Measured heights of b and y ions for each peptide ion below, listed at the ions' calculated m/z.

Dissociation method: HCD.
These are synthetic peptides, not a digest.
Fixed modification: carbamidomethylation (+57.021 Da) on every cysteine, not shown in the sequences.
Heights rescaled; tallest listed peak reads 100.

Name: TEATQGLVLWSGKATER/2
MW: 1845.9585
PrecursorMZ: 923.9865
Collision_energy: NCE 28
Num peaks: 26
175.119 12 y1
231.098 29 b2
302.135 24 b3
304.162 4 y2
403.182 15 b4
405.209 9 y3
476.246 16 y4
531.241 4 b5
588.262 9 b6
604.341 3 y5
658.870 9 y12++
661.363 23 y6
701.346 13 b7
722.899 14 y13++
748.395 54 y7
773.423 23 y14++
800.415 20 b8
808.941 32 y15++
873.463 4 y16++
913.499 9 b9
934.474 84 y8
1047.558 100 y9
1146.627 57 y10
1259.711 14 y11
1316.732 48 y12
1444.791 16 y13

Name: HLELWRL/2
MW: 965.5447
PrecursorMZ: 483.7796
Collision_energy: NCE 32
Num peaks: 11
132.102 3 y1
251.150 41 b2
288.203 2 y2
380.193 4 b3
418.232 5 b6++
474.282 10 y3
493.277 5 b4
587.366 20 y4
679.356 2 b5
716.409 100 y5
829.493 68 y6

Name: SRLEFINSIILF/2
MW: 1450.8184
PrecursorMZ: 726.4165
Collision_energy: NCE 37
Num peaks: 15
166.086 29 y1
244.140 3 b2
279.170 32 y2
357.224 3 b3
373.713 4 b6++
430.735 7 b7++
474.251 20 b8++
486.267 17 b4
633.336 42 b5
746.420 41 b6
860.462 32 b7
947.495 100 b8
1060.579 81 b9
1173.663 33 b10
1286.747 2 b11

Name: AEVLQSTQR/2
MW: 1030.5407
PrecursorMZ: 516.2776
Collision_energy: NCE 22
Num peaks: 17
175.119 6 y1
201.087 74 b2
300.155 75 b3
303.178 6 y2
310.162 3 y5++
366.704 8 y6++
404.225 12 y3
413.239 28 b4
416.238 45 y7++
480.759 5 y8++
491.257 64 y4
541.298 16 b5
619.316 100 y5
628.330 3 b6
732.400 91 y6
831.468 57 y7
857.436 2 b8

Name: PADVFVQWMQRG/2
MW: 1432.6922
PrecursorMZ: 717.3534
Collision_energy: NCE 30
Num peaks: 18
169.097 22 b2
232.140 6 y2
284.124 100 b3
360.199 9 y3
383.193 47 b4
491.239 17 y4
530.261 27 b5
629.329 9 b6
677.319 33 y5
679.837 3 b11++
757.388 5 b7
805.377 62 y6
904.446 54 y7
943.467 2 b8
1051.514 77 y8
1150.583 16 y9
1265.609 31 y10
1336.647 17 y11

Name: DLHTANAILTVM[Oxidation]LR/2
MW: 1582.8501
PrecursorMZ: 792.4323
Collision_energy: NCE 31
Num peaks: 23
175.119 20 y1
229.118 3 b2
288.203 6 y2
362.175 2 b7++
366.177 100 b3
435.238 7 y3
467.225 40 b4
534.307 5 y4
538.262 14 b5
635.354 18 y5
652.305 14 b6
678.377 46 y12++
723.342 27 b7
734.919 3 y13++
748.439 33 y6
836.426 12 b8
861.523 26 y7
932.560 18 y8
949.510 5 b9
1046.603 37 y9
1117.640 43 y10
1218.688 52 y11
1355.746 2 y12

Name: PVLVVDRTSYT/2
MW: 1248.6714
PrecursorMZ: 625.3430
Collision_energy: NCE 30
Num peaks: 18
120.066 5 y1
197.128 93 b2
283.129 5 y2
310.213 56 b3
409.281 16 b4
440.766 2 b8++
484.282 5 b9++
508.349 3 b5
565.814 2 b10++
627.310 9 y5
742.337 19 y6
841.405 60 y7
880.525 2 b8
940.473 56 y8
967.557 8 b9
1053.557 100 y9
1130.620 3 b10
1152.626 15 y10

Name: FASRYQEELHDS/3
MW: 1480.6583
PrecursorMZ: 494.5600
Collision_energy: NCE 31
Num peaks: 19
106.050 7 y1
219.113 21 b2
221.077 6 y2
231.627 2 b4++
236.114 2 y4++
358.136 36 y3
377.188 1 b6++
462.246 2 b4
471.220 13 y4
588.768 10 y9++
600.262 6 y5
625.309 2 b5
632.284 91 y10++
667.802 100 y11++
729.305 4 y6
753.368 4 b6
1011.453 1 b8
1020.427 1 y8
1124.537 2 b9